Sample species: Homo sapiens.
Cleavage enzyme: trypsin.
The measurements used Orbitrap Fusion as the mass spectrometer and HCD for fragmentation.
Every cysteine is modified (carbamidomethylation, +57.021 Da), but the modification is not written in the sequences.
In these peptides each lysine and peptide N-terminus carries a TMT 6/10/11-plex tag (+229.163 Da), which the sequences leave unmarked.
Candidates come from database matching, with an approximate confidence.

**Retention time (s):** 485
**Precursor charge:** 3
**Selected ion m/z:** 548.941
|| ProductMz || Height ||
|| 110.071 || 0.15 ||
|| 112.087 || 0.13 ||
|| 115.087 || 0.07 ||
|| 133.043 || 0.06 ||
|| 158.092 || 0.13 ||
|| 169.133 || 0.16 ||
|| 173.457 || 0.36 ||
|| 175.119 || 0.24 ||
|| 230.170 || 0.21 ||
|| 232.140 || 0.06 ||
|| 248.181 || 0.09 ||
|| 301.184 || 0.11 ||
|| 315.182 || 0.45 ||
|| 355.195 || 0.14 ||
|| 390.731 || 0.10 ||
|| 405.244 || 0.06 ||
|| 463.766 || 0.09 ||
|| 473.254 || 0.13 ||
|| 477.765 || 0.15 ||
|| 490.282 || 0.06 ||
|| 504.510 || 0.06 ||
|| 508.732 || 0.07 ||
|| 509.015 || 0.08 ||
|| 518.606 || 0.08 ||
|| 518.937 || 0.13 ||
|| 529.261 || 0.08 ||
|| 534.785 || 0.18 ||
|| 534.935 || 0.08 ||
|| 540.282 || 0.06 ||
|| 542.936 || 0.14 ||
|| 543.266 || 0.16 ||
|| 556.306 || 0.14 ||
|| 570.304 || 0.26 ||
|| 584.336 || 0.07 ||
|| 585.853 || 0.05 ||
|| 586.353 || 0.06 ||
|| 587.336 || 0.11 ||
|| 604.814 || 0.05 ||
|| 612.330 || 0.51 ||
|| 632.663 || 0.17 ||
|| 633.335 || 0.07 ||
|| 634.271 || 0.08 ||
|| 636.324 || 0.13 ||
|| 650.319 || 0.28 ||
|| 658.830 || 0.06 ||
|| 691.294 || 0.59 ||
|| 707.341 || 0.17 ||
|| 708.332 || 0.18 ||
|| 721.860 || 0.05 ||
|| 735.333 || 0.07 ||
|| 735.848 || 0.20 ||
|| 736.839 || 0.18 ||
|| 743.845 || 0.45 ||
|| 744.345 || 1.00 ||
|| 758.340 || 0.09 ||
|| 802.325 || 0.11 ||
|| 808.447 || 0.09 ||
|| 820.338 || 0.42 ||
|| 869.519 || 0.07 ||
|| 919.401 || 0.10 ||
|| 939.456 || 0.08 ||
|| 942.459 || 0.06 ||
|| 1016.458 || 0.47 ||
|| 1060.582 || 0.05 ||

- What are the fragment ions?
  175.119 = y1 +R | 232.140 = y2 +G | 634.271 = y6 | 691.294 = y7 +G | 820.338 = y8 +E | 919.401 = y9 +V | 1016.458 = y10 +P | 508.732 = y10 2+ | 473.254 = b3 +GGE | 315.182 = b4 2+ +R | 477.765 = b7 2+ +PVE | 534.785 = b9 2+ +GG | 570.304 = b10 2+ +A | 650.319 = b11 2+ +C | 707.341 = b12 2+ +N | 735.848 = b13 2+ +G | 158.092 = y1-NH3 | 802.325 = y8-H2O | 612.330 = b4-NH3 | 355.195 = b5-NH3 2+ | 808.447 = b6-NH3 | 542.936 = precursor-H2O 3+ | 543.266 = precursor-NH3 3+ | 112.087 = Imm-R-NH3 | 133.043 = Imm-C(cam) | 230.170 = tag ion

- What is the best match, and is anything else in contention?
  GGERPVEGGACNGR
Match probability: 0.99

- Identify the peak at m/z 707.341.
  Peak m/z 707.341 -> b12 2+: the first 12 residues (GGERPVEGGACN), charge 2+.

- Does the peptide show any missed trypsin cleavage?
  None were missed.

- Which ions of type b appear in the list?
  b3, b4, b7, b9, b10, b11, b12 and b13.